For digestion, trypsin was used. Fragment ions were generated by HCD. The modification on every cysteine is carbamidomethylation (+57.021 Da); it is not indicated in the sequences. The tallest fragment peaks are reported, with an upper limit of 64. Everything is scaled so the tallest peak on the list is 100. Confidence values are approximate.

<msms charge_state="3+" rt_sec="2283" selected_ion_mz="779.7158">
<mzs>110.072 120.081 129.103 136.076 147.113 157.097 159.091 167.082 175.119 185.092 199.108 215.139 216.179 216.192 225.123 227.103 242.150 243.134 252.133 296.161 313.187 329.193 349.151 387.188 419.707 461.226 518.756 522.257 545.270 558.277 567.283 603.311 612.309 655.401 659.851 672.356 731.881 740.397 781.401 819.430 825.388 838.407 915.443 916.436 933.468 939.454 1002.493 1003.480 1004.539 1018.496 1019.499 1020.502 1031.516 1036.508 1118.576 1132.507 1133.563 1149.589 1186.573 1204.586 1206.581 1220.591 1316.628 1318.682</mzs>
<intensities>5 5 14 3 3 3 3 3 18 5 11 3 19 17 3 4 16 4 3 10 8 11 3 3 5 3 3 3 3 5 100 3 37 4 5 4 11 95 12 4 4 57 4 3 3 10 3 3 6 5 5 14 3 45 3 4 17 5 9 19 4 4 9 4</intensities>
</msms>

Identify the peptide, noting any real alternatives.
1) KTLEAEFNSPSPPTPEPGEGPR | very high

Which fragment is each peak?
175.119: y1; 329.193: y3; 612.309: y6; 838.407: y8; 419.707: y8^2; 939.454: y9; 1036.508: y10; 518.756: y10^2; 1133.563: y11; 567.283: y11^2; 1220.591: y12; 672.356: b6; 819.430: b7; 933.468: b8; 1020.502: b9; 1204.586: b11; 461.226: y9-H2O^2; 1018.496: y10-H2O; 558.277: y11-H2O^2; 916.436: b8-NH3; 1002.493: b9-H2O; 1003.480: b9-NH3; 1186.573: b11-H2O; 157.097: internal SP-CO; 167.082: internal SP-H2O; 185.092: internal SP; 199.108: internal PT; 215.139: internal TL; 225.123: internal LE-H2O; 227.103: internal PE; 243.134: internal LE; 296.161: internal PPT; 349.151: internal FNS; 522.257: internal PPTPE; 120.081: imm F; 1019.499: y10-H2O 13C

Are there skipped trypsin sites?
The chain stayed uncut after K1, which makes 1.

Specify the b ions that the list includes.
b6, b7, b8, b9 and b11.

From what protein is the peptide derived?
Shootin-1 (SHTN1, A0MZ66, Homo sapiens), residues 524 to 545.

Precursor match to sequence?
The theoretical m/z is 779.7168, which gives an error of -1.2 ppm.